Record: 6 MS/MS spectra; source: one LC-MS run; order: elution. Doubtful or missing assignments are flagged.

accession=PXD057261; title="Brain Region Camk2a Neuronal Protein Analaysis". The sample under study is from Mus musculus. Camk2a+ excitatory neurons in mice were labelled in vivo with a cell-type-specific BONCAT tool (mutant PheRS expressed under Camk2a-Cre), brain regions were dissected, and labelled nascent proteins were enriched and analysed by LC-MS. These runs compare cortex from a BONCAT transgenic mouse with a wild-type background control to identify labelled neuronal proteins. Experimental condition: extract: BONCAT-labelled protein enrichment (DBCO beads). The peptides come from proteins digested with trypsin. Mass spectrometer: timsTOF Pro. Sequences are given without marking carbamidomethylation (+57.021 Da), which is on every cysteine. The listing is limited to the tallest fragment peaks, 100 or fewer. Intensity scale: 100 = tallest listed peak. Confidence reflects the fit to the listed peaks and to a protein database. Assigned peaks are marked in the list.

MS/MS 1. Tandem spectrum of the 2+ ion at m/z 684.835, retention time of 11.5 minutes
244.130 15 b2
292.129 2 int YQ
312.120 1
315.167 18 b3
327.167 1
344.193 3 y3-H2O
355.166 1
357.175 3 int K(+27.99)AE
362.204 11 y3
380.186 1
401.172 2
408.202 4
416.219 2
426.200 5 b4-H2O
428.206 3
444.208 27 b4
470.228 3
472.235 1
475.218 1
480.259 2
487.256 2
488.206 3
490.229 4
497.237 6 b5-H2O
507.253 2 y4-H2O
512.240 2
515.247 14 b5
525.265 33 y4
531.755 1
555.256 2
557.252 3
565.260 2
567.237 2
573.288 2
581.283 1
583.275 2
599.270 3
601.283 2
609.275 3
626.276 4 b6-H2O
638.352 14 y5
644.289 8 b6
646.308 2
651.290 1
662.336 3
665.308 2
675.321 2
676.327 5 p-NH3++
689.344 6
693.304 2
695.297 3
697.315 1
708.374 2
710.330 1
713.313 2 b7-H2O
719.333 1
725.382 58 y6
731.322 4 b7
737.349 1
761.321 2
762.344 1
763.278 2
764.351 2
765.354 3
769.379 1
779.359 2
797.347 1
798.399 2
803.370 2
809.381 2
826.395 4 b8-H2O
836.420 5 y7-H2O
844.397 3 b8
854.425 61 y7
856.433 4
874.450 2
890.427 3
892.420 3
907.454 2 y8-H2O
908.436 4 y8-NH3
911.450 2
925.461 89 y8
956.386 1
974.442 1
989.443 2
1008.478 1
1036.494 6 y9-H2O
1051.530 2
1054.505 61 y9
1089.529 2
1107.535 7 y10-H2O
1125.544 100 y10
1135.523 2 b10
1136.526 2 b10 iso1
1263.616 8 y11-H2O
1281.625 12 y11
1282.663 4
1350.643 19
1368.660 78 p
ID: SK(+27.99)AEAESLYQSK
ID confidence: toss-up, 50%
Lower-ranked matches: (+27.99)-SKAEAESLYQSK [long shot, 35%]
Same sequence; the site is what is uncertain.
Precursor neutral mass: 1367.655 Da

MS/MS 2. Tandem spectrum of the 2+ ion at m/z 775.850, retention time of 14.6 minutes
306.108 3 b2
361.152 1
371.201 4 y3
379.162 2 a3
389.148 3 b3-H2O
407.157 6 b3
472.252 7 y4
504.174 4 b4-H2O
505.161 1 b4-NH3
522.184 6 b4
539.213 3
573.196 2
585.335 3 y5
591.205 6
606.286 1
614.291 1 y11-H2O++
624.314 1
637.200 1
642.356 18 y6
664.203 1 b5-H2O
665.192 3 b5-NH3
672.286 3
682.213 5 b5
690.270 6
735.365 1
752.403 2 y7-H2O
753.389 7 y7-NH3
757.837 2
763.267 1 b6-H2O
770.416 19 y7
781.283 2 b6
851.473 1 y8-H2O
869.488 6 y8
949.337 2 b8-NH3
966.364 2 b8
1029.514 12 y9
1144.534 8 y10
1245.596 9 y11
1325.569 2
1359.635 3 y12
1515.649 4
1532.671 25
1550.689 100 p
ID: (+27.99)-YNTDCVQGLTHSK
ID confidence: very likely, 85%
Lower-ranked matches: anything else [long shot, 15%]
Share of listed intensity explained: 80% | Bond coverage: 10 of 12 | Precursor neutral mass: 1549.685 Da | Residues whose order the peaks leave open: H11-K13

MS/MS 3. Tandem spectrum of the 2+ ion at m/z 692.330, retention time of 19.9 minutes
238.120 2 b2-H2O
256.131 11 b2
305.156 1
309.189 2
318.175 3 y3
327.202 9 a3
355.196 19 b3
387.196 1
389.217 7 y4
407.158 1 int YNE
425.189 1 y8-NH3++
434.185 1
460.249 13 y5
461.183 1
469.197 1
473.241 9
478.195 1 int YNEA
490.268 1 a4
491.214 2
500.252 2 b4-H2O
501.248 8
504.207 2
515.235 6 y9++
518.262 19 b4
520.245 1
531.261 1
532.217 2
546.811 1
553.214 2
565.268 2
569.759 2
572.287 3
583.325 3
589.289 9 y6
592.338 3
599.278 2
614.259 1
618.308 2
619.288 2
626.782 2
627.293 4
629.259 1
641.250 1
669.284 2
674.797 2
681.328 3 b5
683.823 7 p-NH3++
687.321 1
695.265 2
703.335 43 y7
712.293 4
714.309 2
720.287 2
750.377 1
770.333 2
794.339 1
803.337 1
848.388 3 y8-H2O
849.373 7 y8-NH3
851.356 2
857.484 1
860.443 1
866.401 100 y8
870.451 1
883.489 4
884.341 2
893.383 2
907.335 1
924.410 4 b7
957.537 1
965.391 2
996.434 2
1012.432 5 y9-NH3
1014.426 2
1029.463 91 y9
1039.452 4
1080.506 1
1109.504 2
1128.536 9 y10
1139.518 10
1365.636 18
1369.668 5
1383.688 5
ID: (+27.99)-INVYYNEAAGNK
ID confidence: very likely, 85%
Lower-ranked matches: anything else [long shot, 15%]
Share of listed intensity explained: 72% | Bond coverage: 8 of 11 | Precursor neutral mass: 1382.645 Da | Residues whose order the peaks leave open: I1-N2, G10-K12

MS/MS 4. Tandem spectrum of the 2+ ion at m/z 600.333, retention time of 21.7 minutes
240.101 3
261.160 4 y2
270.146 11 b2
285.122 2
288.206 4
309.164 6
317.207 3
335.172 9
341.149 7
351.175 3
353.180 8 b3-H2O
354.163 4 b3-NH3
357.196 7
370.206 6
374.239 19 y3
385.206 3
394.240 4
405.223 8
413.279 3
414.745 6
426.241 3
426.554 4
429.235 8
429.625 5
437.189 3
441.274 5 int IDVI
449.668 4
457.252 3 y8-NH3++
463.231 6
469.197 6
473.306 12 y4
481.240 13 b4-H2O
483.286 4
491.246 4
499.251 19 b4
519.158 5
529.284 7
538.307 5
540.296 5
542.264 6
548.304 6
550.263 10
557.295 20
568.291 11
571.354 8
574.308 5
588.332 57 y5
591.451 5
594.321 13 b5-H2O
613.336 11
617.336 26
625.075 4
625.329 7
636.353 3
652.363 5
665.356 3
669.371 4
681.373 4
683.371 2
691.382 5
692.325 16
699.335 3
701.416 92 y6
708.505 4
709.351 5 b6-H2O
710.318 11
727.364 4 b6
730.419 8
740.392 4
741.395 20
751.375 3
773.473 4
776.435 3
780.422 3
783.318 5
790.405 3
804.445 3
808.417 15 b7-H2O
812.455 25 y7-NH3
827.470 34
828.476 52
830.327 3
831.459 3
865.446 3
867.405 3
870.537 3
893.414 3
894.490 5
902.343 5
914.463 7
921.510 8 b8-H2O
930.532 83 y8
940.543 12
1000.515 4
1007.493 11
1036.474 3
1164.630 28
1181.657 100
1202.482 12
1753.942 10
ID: (+27.99)-IQTQIDVINK
ID confidence: very likely, 85%
Lower-ranked matches: anything else [long shot, 15%]
Share of listed intensity explained: 37% | Bond coverage: 6 of 9 | Precursor neutral mass: 1198.651 Da | Residues whose order the peaks leave open: I1-Q2, T3-Q4, N9-K10

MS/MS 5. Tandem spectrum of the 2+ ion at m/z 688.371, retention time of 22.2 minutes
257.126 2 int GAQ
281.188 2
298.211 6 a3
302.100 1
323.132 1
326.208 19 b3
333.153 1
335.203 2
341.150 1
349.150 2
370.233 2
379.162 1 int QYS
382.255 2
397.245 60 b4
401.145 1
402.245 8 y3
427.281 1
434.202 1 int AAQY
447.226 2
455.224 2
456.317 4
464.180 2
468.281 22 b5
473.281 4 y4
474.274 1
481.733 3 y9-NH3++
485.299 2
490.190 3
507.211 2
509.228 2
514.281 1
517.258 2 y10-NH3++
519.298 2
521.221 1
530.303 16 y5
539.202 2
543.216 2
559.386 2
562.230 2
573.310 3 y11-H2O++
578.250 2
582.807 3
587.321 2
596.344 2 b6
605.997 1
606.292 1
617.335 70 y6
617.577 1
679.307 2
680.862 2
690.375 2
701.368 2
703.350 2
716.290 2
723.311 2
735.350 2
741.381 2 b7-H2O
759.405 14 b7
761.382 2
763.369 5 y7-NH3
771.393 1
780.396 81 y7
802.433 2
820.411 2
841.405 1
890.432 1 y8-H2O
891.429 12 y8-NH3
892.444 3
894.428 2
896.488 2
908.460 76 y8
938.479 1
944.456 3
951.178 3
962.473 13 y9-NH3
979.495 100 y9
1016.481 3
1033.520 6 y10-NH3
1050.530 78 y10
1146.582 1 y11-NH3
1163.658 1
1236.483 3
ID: (+27.99)-ALIAAQYSGAQVR
ID confidence: very likely, 90%
Share of listed intensity explained: 86% | Bond coverage: 8 of 12 | Precursor neutral mass: 1374.727 Da | Residues whose order the peaks leave open: A1-I3, Q11-R13

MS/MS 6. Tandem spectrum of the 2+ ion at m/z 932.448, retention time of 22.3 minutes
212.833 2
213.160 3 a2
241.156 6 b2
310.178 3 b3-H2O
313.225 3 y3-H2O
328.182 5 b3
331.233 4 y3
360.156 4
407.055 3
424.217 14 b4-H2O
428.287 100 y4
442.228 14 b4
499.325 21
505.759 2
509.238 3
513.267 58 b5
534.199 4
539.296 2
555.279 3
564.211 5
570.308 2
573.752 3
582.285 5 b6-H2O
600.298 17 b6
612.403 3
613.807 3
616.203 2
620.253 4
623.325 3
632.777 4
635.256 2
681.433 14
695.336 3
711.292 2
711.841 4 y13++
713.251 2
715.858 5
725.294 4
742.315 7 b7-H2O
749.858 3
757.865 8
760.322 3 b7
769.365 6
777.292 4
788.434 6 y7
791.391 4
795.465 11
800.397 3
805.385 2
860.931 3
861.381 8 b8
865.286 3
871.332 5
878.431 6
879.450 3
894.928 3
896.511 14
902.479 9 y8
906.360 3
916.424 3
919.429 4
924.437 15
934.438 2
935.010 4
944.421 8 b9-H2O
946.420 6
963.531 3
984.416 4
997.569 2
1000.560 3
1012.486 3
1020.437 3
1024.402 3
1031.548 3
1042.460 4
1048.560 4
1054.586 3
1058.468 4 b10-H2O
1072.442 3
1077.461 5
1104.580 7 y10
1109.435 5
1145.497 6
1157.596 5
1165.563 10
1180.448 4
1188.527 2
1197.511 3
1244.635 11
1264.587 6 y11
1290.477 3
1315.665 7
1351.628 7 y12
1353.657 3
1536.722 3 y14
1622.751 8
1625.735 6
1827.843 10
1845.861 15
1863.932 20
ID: (+27.99)-IVSNASCTTNCLSPLAK
ID confidence: very likely, 90%
Share of listed intensity explained: 44% | Bond coverage: 11 of 16 | Precursor neutral mass: 1862.881 Da | Residues whose order the peaks leave open: I1-V2, C11-S13, L15-K17